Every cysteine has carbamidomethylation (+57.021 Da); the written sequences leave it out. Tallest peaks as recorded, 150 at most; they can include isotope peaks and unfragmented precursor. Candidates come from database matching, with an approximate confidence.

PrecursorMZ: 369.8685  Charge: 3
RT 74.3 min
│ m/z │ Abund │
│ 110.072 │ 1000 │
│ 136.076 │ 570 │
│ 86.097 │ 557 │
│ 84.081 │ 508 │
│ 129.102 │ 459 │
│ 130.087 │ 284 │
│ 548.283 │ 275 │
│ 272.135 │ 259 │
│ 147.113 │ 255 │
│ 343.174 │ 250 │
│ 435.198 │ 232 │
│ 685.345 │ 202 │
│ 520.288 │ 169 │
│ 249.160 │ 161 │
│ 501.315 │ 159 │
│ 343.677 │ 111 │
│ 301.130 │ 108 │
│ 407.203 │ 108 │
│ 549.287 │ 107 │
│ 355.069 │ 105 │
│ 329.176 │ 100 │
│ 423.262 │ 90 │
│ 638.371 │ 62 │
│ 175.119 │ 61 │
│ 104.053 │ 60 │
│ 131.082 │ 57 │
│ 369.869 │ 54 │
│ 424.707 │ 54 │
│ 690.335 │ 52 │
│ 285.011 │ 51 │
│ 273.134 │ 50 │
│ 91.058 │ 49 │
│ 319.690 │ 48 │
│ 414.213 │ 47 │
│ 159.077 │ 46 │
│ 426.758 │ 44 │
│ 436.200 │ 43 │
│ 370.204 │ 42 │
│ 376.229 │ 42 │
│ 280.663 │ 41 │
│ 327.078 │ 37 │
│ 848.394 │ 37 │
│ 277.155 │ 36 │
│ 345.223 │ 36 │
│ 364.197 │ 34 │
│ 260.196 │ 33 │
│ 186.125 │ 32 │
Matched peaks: 147.113 is y1, 260.196 is y2, 423.262 is y3, 280.663 is y4^2+, 272.135 is b2, 435.198 is b3, 548.283 is b4, 685.345 is b5, 343.174 is b5^2+, 424.707 is b6^2+, 129.102 is y1-18, 130.087 is y1-17, 407.203 is a3, 520.288 is a4, 364.197 is p-17^3+, 369.869 is p^3+, 249.160 is YL-28 internal, 273.134 is HY-28 internal, 277.155 is YL internal, 301.130 is HY internal, 414.213 is YLH internal, 84.081 is K-17 immonium, 86.097 is L/I immonium, 110.072 is H immonium, 136.076 is Y immonium, 343.677 is b5^2+ iso1, 370.204 is p^3+ iso1, 436.200 is b3 iso1, 549.287 is b4 iso1
Possible sequences:
1) RDYLHYIK (confidence 99%)
Calculated monoisotopic mass: 1106.5873 Da; Matched intensity: 85%; Bonds covered: 6 of 7; Protein's organism: Caenorhabditis elegans; Neutral mass: 1106.584 Da; Order not shown by the fragments: R1-D2

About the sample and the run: The biological material was derived from Caenorhabditis elegans. Recorded for this sample: material: whole animals, neuronal proteins labelled by TurboID; genotype: pan-neuronal pkc-1(A160E) gain of function; pan-neuronal TurboID; time: young adult; extract: streptavidin-enriched proteins, total peptides. Proteolytic enzyme: trypsin. Spectra were recorded on Q Exactive HF using HCD fragmentation.